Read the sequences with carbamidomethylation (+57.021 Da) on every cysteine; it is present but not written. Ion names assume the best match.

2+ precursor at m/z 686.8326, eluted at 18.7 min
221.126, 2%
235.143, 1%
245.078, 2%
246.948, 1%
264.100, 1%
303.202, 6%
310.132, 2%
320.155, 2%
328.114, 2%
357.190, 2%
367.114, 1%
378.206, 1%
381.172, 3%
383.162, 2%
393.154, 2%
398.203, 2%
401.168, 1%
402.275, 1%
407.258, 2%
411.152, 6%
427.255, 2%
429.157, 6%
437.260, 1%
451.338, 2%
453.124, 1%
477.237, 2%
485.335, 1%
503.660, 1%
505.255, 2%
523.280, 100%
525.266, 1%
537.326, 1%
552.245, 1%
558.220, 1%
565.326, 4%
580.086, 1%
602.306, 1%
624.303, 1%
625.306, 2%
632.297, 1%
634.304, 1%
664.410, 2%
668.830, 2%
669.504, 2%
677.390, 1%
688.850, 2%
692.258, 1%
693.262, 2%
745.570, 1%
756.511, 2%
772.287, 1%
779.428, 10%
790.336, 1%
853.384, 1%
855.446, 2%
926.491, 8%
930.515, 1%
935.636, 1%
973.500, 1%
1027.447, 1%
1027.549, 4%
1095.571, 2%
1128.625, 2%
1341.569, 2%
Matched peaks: 303.202 y3, 402.275 y4, 565.326 y5, 664.410 y6, 779.428 y7, 926.491 y8, 1027.549 y9, 245.078 b2, 328.114 b3-H2O, 429.157 b4-H2O, 790.336 b7-H2O, 477.237 internal DVYV
Leading candidate: EDTTFDVYVVGK, probability 0.99
Modified residues: none | Chemical formula: C62H93N13O22 | Error: -3.8 ppm | Residues whose order the peaks leave open: E1-D2, V10-K12

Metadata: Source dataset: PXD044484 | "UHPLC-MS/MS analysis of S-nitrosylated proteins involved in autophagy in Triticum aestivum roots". Origin (species): Triticum aestivum. Sample conditions: strain: Kazanskaya Yubileinaya; material: root tips; extract: water-soluble proteins, in-gel trypsin digest of excised gel band. The peptides result from digestion with trypsin. The mass spectrometer was timsTOF Pro 2.